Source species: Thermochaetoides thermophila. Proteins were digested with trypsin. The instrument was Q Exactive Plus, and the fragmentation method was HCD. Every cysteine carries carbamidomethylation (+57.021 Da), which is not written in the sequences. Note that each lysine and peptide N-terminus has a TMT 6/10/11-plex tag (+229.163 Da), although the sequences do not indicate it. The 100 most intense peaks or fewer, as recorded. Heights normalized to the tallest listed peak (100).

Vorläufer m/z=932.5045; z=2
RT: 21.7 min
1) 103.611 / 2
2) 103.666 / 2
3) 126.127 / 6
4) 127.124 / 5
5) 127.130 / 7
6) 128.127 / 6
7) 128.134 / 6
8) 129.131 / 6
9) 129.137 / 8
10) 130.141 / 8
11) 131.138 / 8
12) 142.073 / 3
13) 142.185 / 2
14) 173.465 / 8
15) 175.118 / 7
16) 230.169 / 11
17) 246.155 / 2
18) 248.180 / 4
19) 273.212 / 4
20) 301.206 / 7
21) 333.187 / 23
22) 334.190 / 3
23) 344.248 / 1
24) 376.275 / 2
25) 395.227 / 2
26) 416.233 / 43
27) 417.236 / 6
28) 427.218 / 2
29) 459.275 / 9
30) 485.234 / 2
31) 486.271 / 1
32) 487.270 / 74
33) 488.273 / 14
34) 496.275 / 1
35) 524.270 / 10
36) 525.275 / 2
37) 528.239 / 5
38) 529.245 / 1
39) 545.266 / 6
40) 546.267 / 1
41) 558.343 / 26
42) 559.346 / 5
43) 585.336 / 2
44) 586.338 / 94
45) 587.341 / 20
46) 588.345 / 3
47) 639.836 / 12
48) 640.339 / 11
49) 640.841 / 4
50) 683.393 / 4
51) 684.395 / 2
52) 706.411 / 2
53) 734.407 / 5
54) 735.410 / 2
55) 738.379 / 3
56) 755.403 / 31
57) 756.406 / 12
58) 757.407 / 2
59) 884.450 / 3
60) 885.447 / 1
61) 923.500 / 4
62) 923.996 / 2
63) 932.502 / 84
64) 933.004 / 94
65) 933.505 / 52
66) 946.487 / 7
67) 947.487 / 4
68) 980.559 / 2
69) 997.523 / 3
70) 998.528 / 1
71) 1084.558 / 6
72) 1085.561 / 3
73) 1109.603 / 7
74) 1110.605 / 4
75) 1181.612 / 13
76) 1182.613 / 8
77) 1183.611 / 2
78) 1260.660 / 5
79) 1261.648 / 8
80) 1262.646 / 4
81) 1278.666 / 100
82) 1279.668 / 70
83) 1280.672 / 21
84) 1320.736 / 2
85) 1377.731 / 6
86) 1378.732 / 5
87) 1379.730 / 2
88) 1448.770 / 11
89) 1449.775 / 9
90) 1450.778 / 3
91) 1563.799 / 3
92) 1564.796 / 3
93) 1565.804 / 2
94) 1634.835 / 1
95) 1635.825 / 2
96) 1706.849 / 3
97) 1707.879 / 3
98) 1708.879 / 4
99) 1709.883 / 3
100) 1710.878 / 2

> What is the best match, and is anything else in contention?
1. ADAVPPSLEPLPDSAR (prob. 99%)

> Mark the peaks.
reporter ion 126.127 | reporter ion 127.124 | reporter ion 127.130 | reporter ion 128.127 | reporter ion 128.134 | reporter ion 129.131 | reporter ion 129.137 | reporter ion 130.141 | reporter ion 131.138 | y1 175.118 | whole tag 230.169 | y2 246.155 | a1 273.212 | b1 301.206 | y3 333.187 | y3 isotope 334.190 | internal-PPSL 395.227 | b2 416.233 | b2 isotope 417.236 | internal-PSLE 427.218 | a3 459.275 | b3 487.270 | b3 isotope 488.273 | internal-PPSLE 524.270 | internal-PPSLE isotope 525.275 | y5-NH3 528.239 | y5-NH3 isotope 529.245 | y5 545.266 | y5 isotope 546.267 | a4 558.343 | a4 isotope 559.346 | b4 586.338 | b4 isotope 587.341 | b4 2nd isotope 588.345 | y12 2+ 639.836 | y12 2+ isotope 640.339 | y12 2+ 2nd isotope 640.841 | b5 683.393 | b5 isotope 684.395 | y7-NH3 738.379 | y7 755.403 | y7 isotope 756.406 | y7 2nd isotope 757.407 | y8 884.450 | y8 isotope 885.447 | p-H2O 2+ 923.500 | p-H2O 2+ isotope 923.996 | p 2+ 932.502 | p 2+ isotope 933.004 | p 2+ 2nd isotope 933.505 | b8 980.559 | y9 997.523 | y9 isotope 998.528 | y10 1084.558 | y10 isotope 1085.561 | b9 1109.603 | b9 isotope 1110.605 | y11 1181.612 | y11 isotope 1182.613 | y11 2nd isotope 1183.611 | y12-H2O 1260.660 | y12-NH3 1261.648 | y12-NH3 isotope 1262.646 | y12 1278.666 | y12 isotope 1279.668 | y12 2nd isotope 1280.672 | y13 1377.731 | y13 isotope 1378.732 | y13 2nd isotope 1379.730 | y14 1448.770 | y14 isotope 1449.775 | y14 2nd isotope 1450.778 | y15 1563.799 | y15 isotope 1564.796 | y15 2nd isotope 1565.804

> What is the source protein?
UDP-N-acetylglucosamine diphosphorylase (CTHT_0058610, G0SCW5, Chaetomium thermophilum), residues 69 to 84.

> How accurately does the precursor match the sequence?
Since the calculated m/z is 932.5043, the error works out to +0.2 ppm.

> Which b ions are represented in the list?
b1, b2, b3, b4, b5, b8 and b9.